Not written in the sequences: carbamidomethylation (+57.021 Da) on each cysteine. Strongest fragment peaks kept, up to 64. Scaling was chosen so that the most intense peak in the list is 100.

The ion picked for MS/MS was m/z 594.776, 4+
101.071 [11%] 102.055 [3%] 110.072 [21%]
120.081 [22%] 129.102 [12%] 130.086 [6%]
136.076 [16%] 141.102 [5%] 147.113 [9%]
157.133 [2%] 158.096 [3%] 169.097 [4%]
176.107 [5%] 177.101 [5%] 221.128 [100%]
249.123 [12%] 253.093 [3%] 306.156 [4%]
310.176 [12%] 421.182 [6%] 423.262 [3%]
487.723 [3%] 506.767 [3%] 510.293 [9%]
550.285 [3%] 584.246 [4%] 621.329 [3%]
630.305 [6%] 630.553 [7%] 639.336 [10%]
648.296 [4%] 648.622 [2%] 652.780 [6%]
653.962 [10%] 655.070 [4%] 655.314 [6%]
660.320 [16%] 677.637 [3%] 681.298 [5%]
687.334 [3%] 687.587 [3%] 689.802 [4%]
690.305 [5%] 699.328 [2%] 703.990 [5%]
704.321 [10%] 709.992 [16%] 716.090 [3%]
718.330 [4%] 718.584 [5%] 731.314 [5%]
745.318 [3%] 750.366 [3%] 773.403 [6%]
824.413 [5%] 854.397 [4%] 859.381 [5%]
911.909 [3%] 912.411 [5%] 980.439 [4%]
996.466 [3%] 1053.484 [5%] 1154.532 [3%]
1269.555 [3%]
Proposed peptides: {"TFPAHDYFKDTGGDGQESLYK": "confident"}
Calculated monoisotopic mass: 2375.0706 Da
Bonds covered: 16 of 20
Precursor neutral mass: 2375.075 Da
Residues the ladder does not order: T1-F2, Y7-F8, G13-D14, G15-Q16
Marked peaks: 147.113 [y(1)] | 310.176 [y(2)] | 423.262 [y(3)] | 510.293 [y(4)] | 639.336 [y(5)] | 824.413 [y(7)] | 996.466 [y(9)] | 1053.484 [y(10)] | 1154.532 [y(11)] | 1269.555 [y(12)] | 699.328 [y(13) 2+] | 854.397 [y(15) 2+] | 911.909 [y(16) 2+] | 980.439 [y(17) 2+] | 653.962 [y(17) 3+] | 677.637 [y(18) 3+] | 709.992 [y(19) 3+] | 249.123 [b(2)] | 129.102 [y(1)-H2O] | 130.086 [y(1)-NH3] | 621.329 [y(5)-H2O] | 750.366 [y(6)-NH3] | 221.128 [a(2)] | 141.102 [int(PA-CO)] | 169.097 [int(PA)] | 253.093 [int(HD)] | 306.156 [int(PAH)] | 421.182 [int(PAHD)] | 584.246 [int(PAHDY)] | 731.314 [int(PAHDYF)] | 101.071 [immonium Q] | 102.055 [immonium E] | 110.072 [immonium H] | 120.081 [immonium F] | 136.076 [immonium Y] | 912.411 [y(16) 2+ 13C]

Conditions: The biological source of the sample is Homo sapiens. The sample: extract: whole proteome; method: triplex SILAC (light/medium/heavy), basic reversed-phase fractionation, Q Exactive; silac mix: light lenalidomide 1 uM, medium lenalidomide 10 uM, heavy DMSO; fraction: 04. Proteolytic enzyme: trypsin. Fragmentation = HCD.